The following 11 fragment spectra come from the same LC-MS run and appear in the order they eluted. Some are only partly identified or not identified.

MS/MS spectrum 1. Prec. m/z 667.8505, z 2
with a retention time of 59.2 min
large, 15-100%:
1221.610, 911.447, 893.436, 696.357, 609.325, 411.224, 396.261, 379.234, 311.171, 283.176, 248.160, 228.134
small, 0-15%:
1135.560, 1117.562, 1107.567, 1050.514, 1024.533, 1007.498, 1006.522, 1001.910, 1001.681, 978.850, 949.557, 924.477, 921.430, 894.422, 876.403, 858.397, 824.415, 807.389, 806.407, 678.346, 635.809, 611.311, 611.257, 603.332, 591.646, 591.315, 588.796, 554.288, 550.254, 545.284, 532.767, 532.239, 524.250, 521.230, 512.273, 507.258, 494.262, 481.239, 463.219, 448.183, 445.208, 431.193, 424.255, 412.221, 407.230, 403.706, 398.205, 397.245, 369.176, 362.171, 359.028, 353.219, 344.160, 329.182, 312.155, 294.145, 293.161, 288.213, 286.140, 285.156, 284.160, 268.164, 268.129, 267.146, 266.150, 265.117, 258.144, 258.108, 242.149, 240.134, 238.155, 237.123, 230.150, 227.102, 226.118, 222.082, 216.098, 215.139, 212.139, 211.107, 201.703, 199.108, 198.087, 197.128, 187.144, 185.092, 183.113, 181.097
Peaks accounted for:
248.160  y_2
411.224  y_3
512.273  y_4
609.325  y_5
696.357  y_6
824.415  y_7
911.447  y_8
1024.533  y_9
1107.567  y_10
554.288  y_10^2
1221.610  y_11
611.311  y_11^2
228.134  b_2
311.171  b_3
424.255  b_4
924.477  b_9
230.150  y_2-H2O
591.315  y_5-H2O
678.346  y_6-H2O
807.389  y_7-NH3
403.706  y_7-H2O^2
893.436  y_8-H2O
894.422  y_8-NH3
1006.522  y_9-H2O
1007.498  y_9-NH3
545.284  y_10-H2O^2
211.107  b_2-NH3
293.161  b_3-H2O
294.145  b_3-NH3
407.230  b_4-NH3
494.262  b_5-NH3
806.407  b_8-NH3
283.176  a_3
396.261  a_4
181.097  int PT-H2O
185.092  int SP
197.128  int T[-18.0106]I
198.087  int NT[-18.0106]
199.108  int PT
216.098  int SQ
237.123  int TY-CO
265.117  int TY
266.150  int T[-18.0106]IS-H2O
268.129  int SPT-H2O
284.160  int T[-18.0106]IS
286.140  int SPT
329.182  int ISQ
344.160  int PTY-H2O
362.171  int PTY
398.205  int NT[-18.0106]IS
412.221  int T[-18.0106]ISQ
463.219  int PTYT
Putative peptide: INT[-18.0106]ISQSPTYTK
Chance of being right: 0.90
Could also be: -

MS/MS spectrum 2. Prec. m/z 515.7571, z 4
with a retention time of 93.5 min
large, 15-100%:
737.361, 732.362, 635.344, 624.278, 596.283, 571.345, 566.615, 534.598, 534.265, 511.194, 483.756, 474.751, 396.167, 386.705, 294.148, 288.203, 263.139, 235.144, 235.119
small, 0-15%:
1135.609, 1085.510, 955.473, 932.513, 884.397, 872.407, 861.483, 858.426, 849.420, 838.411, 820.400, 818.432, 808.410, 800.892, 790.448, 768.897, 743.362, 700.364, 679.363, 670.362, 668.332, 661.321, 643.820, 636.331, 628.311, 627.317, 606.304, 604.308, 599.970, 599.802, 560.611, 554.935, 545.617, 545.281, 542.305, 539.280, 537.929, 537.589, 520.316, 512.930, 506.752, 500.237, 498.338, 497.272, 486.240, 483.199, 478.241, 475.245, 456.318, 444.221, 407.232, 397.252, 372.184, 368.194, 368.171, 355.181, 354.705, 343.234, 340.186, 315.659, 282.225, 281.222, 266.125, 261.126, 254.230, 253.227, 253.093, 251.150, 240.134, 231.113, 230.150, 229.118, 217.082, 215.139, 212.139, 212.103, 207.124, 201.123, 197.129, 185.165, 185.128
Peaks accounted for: none
Putative peptide: unassigned

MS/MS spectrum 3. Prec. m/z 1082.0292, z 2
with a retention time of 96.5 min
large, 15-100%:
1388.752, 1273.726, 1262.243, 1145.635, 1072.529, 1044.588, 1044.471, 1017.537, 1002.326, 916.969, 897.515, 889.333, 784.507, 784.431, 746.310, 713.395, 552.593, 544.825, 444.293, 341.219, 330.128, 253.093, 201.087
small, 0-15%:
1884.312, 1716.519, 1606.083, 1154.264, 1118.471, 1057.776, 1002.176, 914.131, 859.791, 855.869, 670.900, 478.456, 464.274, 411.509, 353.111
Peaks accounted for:
444.293  y_4
713.395  y_7
784.431  y_8
897.515  y_9
1044.588  y_10
1145.635  y_11
1273.726  y_12
1388.752  y_13
916.969  y_17^2
201.087  b_2
330.128  b_3
889.333  b_8
1118.471  b_10
1072.529  parent-H2O^2
253.093  int HD
Putative peptide: AEEYGSHDKTFIAPGDGVIR as its M+1 isotope
Chance of being right: 0.99
Could also be: -

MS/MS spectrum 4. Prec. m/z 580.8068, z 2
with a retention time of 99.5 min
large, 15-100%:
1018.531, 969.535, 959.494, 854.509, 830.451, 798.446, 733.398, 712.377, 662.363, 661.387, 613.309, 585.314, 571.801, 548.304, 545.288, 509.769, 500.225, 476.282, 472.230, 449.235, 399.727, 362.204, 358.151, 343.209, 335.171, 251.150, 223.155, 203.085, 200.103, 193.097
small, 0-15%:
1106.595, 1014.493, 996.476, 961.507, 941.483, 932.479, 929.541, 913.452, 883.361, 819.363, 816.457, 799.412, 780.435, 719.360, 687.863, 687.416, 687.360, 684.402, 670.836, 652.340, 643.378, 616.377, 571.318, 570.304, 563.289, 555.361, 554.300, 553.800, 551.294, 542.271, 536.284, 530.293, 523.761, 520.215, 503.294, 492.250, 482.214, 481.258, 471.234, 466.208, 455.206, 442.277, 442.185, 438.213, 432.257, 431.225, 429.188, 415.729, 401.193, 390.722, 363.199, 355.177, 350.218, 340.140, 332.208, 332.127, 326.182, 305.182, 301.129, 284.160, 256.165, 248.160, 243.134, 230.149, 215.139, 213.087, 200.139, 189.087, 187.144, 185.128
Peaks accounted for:
248.160  y_2
305.182  y_3
362.204  y_4
449.235  y_5
548.304  y_6
661.387  y_7
798.446  y_8
399.727  y_8^2
961.507  y_9
481.258  y_9^2
1018.531  y_10
509.769  y_10^2
545.288  y_11^2
200.103  b_3
500.225  b_5
613.309  b_6
712.377  b_7
799.412  b_8
913.452  b_10
1014.493  b_11
230.149  y_2-H2O
431.225  y_5-H2O
530.293  y_6-H2O
643.378  y_7-H2O
780.435  y_8-H2O
390.722  y_8-H2O^2
536.284  y_11-H2O^2
482.214  b_5-H2O
472.230  a_5
585.314  a_6
571.801  parent-H2O^2
223.155  int HI-CO
251.150  int HI
301.129  int YH
350.218  int HIV
358.151  int GYH
429.188  int AGYH
471.234  int GYHI
Putative peptide: AAGYHIVSGGTK
Chance of being right: 0.99
Could also be: -

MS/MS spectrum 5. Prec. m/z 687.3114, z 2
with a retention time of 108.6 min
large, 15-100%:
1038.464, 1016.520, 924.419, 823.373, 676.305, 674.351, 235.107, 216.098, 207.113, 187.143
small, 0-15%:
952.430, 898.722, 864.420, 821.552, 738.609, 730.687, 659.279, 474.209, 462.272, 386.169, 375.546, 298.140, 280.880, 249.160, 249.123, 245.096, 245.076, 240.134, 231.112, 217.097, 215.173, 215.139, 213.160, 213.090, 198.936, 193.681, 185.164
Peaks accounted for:
676.305  y_5
823.373  y_6
924.419  y_7
1038.464  y_8
235.107  b_2
474.209  y_3-H2O
659.279  y_5-NH3
217.097  b_2-H2O
207.113  a_2
216.098  int TN
231.112  int TF-H2O
249.123  int TF
Putative peptide: FSTNTFPSW[+15.9949]DR
Chance of being right: 0.70
Could also be: -

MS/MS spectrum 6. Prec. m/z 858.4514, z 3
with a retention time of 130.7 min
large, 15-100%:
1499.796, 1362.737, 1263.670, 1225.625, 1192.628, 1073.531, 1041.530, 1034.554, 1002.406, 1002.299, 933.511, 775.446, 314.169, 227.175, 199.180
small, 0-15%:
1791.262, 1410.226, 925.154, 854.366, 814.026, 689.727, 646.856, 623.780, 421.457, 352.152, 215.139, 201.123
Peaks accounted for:
775.446  y_7
933.511  y_9
1034.554  y_10
1192.628  y_12
1263.670  y_13
1362.737  y_14
1499.796  y_15
1073.531  y_21^2
227.175  b_2
1041.530  y_21-CH4SO^2
199.180  a_2
201.123  int VT
Putative peptide: LLVTPDTSM[+15.9949]VHVASATGTPVAGLYR as its M+1 isotope
Chance of being right: 0.90
Could also be: -

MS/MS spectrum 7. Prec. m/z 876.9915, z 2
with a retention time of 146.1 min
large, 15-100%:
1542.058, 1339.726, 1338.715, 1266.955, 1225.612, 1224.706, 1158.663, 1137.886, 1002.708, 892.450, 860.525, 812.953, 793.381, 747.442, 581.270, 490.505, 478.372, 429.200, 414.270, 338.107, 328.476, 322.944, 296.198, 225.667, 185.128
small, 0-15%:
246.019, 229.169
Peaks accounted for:
414.270  y_4
747.442  y_7
860.525  y_8
1224.706  y_12
185.128  b_2
429.200  b_4
793.381  b_8
892.450  b_9
1225.612  b_12
1338.715  b_13
1339.726  b_13 iso1
Putative peptide: ALEDVGAHVIYGLPGLK as its M+1 isotope
Chance of being right: 0.99
Could also be: -

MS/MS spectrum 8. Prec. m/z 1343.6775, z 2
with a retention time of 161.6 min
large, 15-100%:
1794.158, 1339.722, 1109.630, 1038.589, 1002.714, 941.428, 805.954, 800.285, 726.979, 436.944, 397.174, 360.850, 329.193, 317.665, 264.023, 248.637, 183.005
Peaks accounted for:
329.193  y_3
1038.589  y_10
1109.630  y_11
1339.722  y_13
Putative peptide: VADAESLFAQNAETEAPALDLSLPGR as its M+1 isotope
Chance of being right: 0.60
Could also be: -

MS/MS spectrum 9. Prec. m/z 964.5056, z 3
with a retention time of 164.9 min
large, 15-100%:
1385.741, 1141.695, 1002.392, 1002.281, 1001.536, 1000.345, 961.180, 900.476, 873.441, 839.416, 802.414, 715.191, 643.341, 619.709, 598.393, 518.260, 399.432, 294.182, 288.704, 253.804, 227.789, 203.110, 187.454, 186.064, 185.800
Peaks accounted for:
518.260  y_4
802.414  y_7
873.441  y_8
1001.536  y_9
1385.741  y_13
643.341  b_7
Putative peptide: AGESGKLFGTVTAGDIAEALKAQGVDIDR as its M+2 isotope
Chance of being right: 0.60
Could also be: -

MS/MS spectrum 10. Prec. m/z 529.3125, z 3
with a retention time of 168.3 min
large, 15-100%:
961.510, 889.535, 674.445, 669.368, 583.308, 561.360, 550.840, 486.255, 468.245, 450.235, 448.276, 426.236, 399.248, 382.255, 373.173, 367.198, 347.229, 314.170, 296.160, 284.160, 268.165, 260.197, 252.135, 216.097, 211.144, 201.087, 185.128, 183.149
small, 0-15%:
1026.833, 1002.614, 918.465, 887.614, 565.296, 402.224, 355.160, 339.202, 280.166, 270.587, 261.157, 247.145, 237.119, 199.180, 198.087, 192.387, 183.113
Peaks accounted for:
260.197  y_2
347.229  y_3
448.276  y_4
561.360  y_5
674.445  y_6
889.535  y_8
1002.614  y_9
201.087  b_2
314.170  b_3
486.255  b_5
583.308  b_6
296.160  b_3-H2O
367.198  b_4-H2O
468.245  b_5-H2O
565.296  b_6-H2O
183.149  int PI-CO
185.128  int AI
198.087  int SQ-H2O
211.144  int PI
216.097  int SQ
426.236  int PISQ
Putative peptide: EAIATPISQIITSIK as its M+1 isotope
Chance of being right: 0.99
Could also be: -

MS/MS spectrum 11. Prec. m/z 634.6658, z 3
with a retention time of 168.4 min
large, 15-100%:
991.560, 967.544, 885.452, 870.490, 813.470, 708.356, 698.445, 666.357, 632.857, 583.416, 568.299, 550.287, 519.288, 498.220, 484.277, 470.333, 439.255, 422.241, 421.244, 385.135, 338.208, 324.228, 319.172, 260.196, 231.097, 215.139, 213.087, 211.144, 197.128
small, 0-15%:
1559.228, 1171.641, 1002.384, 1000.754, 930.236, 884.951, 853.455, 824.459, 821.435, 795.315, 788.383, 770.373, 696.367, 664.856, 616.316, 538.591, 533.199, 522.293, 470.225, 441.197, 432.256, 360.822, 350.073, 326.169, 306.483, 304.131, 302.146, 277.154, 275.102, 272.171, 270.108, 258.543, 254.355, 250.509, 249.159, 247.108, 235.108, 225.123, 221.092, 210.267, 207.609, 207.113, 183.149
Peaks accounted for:
260.196  y_2
470.333  y_4
583.416  y_5
698.445  y_6
813.470  y_7
870.490  y_8
967.544  y_9
484.277  y_9^2
1171.641  y_11
225.123  b_2
338.208  b_3
439.255  b_4
568.299  b_5
788.383  b_7
207.113  b_2-H2O
421.244  b_4-H2O
550.287  b_5-H2O
770.373  b_7-H2O
197.128  a_2
183.149  int IP-CO
211.144  int IP
213.087  int TE-H2O
215.139  int LT
221.092  int YG
231.097  int TE
270.108  int PGD
324.228  int IPI
326.169  int DIP
385.135  int PGDD
441.197  int DDIP
498.220  int PGDDI
Putative peptide: [-18.0106]-ELLTEYGFPGDDIPIIK
Chance of being right: 0.75
Could also be: -

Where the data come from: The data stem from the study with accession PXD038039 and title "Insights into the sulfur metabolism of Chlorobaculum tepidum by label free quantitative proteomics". Source organism: Chlorobaculum tepidum TLS. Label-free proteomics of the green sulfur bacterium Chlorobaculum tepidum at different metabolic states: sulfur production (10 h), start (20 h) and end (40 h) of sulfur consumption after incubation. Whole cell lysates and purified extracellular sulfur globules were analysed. Sample details: material: whole cell lysate; time: 40 hours post incubation. For digestion, trypsin was used. Acquired with HCD fragmentation.